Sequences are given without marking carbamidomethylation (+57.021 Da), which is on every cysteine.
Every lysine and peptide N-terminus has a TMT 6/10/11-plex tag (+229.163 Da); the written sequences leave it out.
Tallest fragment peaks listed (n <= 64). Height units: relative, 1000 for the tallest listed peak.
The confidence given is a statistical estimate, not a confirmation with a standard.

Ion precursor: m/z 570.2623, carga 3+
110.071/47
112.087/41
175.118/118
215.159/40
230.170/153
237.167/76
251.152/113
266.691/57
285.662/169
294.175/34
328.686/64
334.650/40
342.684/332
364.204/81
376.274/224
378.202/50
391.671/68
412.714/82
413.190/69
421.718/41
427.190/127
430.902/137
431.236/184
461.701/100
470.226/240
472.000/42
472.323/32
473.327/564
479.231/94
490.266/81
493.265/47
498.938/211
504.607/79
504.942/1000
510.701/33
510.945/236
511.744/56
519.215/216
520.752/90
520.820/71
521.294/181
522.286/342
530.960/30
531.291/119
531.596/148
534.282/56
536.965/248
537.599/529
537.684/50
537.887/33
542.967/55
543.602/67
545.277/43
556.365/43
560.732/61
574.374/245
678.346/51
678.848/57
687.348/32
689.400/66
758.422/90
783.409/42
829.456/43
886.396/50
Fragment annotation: 376.274 y1, 473.327 y2, 237.167 y2^2+, 574.374 y3, 689.400 y4, 251.152 b2^2+, 334.650 b3^2+, 391.671 b4^2+, 427.190 b5^2+, 556.365 y3-H2O, 758.422 y5-H3PO4, 829.456 y6-H3PO4, 285.662 b3-H3PO4^2+, 342.684 b4-H3PO4^2+, 378.202 b5-H3PO4^2+, 461.701 b6-H3PO4^2+, 519.215 b7-H3PO4^2+, 537.599 p-H3PO4^3+, 112.087 imm. R-NH3, 230.170 tag ion
Candidate sequences:
- RDS[Phospho]NAS[Phospho]DTPK (99%)
Molecular formula: C58[13C]8H113N17[15N]2O29P2 | Protein: Eukaryotic translation initiation factor 4 gamma 3 isoform X1 (eif4g3b, A0AC58IL91) | Location: 1320-1329 | Residues whose order the peaks leave open: R1-D2

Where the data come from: This one is from Danio rerio. Experimental condition: material: liver; extract: IMAC phosphopeptide enrichment; tmt mix: wild type and elovl6 knockout livers. Digestion enzyme: trypsin. For these measurements the instrument was Q Exactive Plus and fragmentation was done by HCD.